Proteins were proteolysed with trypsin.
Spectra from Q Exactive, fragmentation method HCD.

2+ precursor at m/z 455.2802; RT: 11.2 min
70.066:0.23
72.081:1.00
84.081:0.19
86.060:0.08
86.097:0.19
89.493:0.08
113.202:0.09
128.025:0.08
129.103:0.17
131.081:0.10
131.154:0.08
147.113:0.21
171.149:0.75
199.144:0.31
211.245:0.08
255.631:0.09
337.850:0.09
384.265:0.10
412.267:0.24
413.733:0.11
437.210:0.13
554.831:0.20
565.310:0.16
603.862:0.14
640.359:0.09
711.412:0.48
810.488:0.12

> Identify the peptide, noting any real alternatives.
VVAIDHKK (98%)

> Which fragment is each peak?
147.113 (y1), 412.267 (y3), 711.412 (y6), 810.488 (y7), 199.144 (b2), 129.103 (y1-H2O), 171.149 (a2), 72.081 (imm(V)), 84.081 (imm(K-NH3)), 86.097 (imm(L/I))